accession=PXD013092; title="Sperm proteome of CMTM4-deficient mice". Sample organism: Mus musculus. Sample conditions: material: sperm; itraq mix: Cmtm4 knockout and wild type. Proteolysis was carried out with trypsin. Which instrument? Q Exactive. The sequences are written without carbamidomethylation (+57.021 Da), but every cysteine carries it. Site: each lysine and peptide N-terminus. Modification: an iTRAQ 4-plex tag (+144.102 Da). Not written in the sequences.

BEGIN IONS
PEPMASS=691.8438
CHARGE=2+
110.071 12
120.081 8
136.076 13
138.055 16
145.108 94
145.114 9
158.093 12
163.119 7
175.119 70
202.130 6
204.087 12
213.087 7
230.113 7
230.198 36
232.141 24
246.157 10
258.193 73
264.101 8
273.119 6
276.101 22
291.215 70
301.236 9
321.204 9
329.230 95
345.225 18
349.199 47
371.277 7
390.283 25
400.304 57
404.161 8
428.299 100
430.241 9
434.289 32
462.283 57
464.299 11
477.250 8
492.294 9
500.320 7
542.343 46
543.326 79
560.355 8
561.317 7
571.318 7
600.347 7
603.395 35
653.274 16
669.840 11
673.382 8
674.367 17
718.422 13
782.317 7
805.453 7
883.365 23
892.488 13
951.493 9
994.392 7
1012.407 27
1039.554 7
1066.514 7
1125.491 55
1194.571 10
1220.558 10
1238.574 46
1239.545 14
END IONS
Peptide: IIETETMMDR (prob. 99%)
Molecular formula: C54[13C]3H99N14[15N]O20S2
Explained intensity: 29%
Backbone bonds with an ion: 6 of 9
Protein: Armadillo repeat-containing protein 8 (Armc8, Q9DBR3)
Protein's organism: Mus musculus
Measured neutral mass: 1381.673 Da
Fragment matches: intact tag (145.108) | y1-NH3 (158.093) | y1 (175.119) | a1 (230.198) | b1 (258.193) | y2-NH3 (273.119) | b2 (371.277) | y3-NH3 (404.161) | b3 (500.320) | y5 (653.274) | y6 (782.317) | y7 (883.365) | y8-H2O (994.392) | y8 (1012.407) | y9 (1125.491)